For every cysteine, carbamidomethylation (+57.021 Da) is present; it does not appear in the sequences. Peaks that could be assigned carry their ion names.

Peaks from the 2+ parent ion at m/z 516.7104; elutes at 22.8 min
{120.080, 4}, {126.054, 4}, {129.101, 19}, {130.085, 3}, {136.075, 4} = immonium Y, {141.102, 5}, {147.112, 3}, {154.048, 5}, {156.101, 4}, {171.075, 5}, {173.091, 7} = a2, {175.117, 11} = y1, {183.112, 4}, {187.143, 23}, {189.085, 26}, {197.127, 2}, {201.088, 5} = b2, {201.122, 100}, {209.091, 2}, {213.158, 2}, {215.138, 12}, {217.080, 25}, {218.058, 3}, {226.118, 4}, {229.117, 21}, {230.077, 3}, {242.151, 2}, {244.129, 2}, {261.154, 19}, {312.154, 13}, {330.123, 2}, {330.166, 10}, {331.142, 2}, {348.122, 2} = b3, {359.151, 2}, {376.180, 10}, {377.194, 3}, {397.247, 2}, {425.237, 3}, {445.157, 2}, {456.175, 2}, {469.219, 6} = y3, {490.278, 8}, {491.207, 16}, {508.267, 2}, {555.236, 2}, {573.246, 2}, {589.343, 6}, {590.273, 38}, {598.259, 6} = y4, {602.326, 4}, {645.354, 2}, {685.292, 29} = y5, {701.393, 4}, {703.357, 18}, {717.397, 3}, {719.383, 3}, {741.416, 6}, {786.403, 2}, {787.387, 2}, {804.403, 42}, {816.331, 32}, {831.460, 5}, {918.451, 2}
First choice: AEM(+15.99)SEYMR (confidence 0.90)
Modifications: oxidation on M3
Chemical formula: C41H65N11O16S2
Calculated mass: 1031.4052 Da
Error: +1.0 ppm
Share of listed intensity explained: 11%
Bond coverage: 5 of 7
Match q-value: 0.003
Order taken from the database: A1-E2, Y6-M7

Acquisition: Protein cleavage by trypsin. Peptides were fragmented with HCD and the spectra were recorded on Orbitrap Exploris 480.